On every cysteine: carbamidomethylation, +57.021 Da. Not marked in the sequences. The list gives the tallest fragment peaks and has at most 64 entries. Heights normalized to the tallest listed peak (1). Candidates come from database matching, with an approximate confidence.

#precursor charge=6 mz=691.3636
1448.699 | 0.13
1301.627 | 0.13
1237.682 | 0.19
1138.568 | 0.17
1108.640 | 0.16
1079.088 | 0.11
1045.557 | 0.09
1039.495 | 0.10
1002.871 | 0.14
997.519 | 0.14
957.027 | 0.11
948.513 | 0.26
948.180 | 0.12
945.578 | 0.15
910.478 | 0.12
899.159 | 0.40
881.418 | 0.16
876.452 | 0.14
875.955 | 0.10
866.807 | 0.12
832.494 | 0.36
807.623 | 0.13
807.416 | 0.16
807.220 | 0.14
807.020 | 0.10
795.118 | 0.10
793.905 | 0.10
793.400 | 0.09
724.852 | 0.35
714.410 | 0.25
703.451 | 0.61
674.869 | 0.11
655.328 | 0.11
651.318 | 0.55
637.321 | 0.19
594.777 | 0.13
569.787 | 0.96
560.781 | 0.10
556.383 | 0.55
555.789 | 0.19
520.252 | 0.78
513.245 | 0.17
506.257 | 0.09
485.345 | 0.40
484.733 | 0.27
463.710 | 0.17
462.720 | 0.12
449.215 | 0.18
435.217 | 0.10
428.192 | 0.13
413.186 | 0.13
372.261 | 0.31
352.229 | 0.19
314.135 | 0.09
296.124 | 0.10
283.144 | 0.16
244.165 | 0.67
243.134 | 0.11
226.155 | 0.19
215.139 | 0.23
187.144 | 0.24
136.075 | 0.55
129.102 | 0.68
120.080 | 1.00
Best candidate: ITGSHTYHAAVYFPSELLDKYVGDKIEYIEFAIKPK
Estimated confidence: 99%
Alternative assignments: none found
Mods: none | Molecular formula: C196H292N44O55 | Share of listed intensity explained: 77% | Measured neutral mass: 4142.138 Da
Labelled peaks:
1448.699 | 0.13 (b13)
1301.627 | 0.13 (b12)
1237.682 | 0.19 (y10)
1138.568 | 0.17 (b11)
1108.640 | 0.16 (y9)
1079.088 | 0.11 (?)
1045.557 | 0.09 (?)
1039.495 | 0.10 (b10)
1002.871 | 0.14 (?)
997.519 | 0.14 (?)
957.027 | 0.11 (y16++)
948.513 | 0.26 (y16-NH3++)
948.180 | 0.12 (y24+++)
945.578 | 0.15 (y8)
910.478 | 0.12 (?)
899.159 | 0.40 (y23+++)
881.418 | 0.16 (b16++)
876.452 | 0.14 (?)
875.955 | 0.10 (?)
866.807 | 0.12 (y22+++)
832.494 | 0.36 (y7)
807.623 | 0.13 (?)
807.416 | 0.16 (?)
807.220 | 0.14 (?)
807.020 | 0.10 (?)
795.118 | 0.10 (?)
793.905 | 0.10 (?)
793.400 | 0.09 (?)
724.852 | 0.35 (b13++)
714.410 | 0.25 (?)
703.451 | 0.61 (y6)
674.869 | 0.11 (?)
655.328 | 0.11 (internal PSELLD)
651.318 | 0.55 (b12++)
637.321 | 0.19 (?)
594.777 | 0.13 (?)
569.787 | 0.96 (b11++)
560.781 | 0.10 (b11-H2O++)
556.383 | 0.55 (y5)
555.789 | 0.19 (?)
520.252 | 0.78 (b10++)
513.245 | 0.17 (?)
506.257 | 0.09 (?)
485.345 | 0.40 (y4)
484.733 | 0.27 (b9++)
463.710 | 0.17 (?)
462.720 | 0.12 (?)
449.215 | 0.18 (b8++)
435.217 | 0.10 (?)
428.192 | 0.13 (?)
413.186 | 0.13 (?)
372.261 | 0.31 (y3)
352.229 | 0.19 (y6++)
314.135 | 0.09 (internal PSE)
296.124 | 0.10 (internal PSE-H2O)
283.144 | 0.16 (?)
244.165 | 0.67 (y2)
243.134 | 0.11 (internal EL)
226.155 | 0.19 (y2-H2O)
215.139 | 0.23 (b2)
187.144 | 0.24 (a2)
136.075 | 0.55 (Y immonium)
129.102 | 0.68 (y1-H2O)
120.080 | 1.00 (F immonium)

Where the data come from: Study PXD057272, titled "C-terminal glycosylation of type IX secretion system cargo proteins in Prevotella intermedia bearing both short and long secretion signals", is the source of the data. Species sampled: Prevotella intermedia ATCC 25611 = DSM 20706. Experimental condition: strain: ATCC 25611; medium: brain-heart infusion and tryptic soy broth with hemin, vitamin K and cysteine; time: 24 h growth. Protease for the digest: trypsin. The instrument used was Orbitrap Fusion Lumos.